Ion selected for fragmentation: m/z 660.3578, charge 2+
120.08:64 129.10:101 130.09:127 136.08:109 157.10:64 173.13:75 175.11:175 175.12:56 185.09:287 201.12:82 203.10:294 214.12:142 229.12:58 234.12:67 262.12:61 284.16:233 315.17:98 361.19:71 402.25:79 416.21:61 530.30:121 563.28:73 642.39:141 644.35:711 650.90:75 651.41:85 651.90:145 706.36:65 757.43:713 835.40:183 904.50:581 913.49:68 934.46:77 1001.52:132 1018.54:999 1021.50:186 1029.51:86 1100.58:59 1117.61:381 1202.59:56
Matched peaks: imm F at 120.08, internal TV-CO at 173.13, a2 at 175.11, y1 at 175.12, b2-H2O at 185.09, internal TV at 201.12, b2 at 203.10, internal VN at 214.12, internal NF-CO at 234.12, internal NF at 262.12, b3-H2O at 284.16, internal TVN at 315.17, internal VNF at 361.19, y3 at 402.25, b4 at 416.21, y4 at 530.30, b5 at 563.28, y5 at 644.35, y6 at 757.43, y7 at 904.50, y8-NH3 at 1001.52, y8 at 1018.54, y9-NH3 at 1100.58, y9 at 1117.61
Call: TTVNFINQNLR
ID confidence: almost certain
Modifications: none
Molecular formula: C57H94N18O18
Intensity explained: 78%
Bond coverage: 8 of 10
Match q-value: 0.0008
From protein: BH3-interacting domain death agonist (BID, P55957)
Location: 173-183
Taxon: Homo sapiens
Precursor neutral mass: 1318.701 Da
Order not fixed by the main ion series: N9-L10

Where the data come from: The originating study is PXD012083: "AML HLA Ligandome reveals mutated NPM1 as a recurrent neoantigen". Source species: Homo sapiens. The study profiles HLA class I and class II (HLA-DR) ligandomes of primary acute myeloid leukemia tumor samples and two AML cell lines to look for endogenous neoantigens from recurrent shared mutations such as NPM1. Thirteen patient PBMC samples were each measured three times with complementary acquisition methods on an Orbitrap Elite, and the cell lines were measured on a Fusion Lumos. Sample details: clinical group: acute myeloid leukemia; extract: HLA-bound peptides (immunoprecipitation). Digestion enzyme: none used. The fragments were produced by HCD.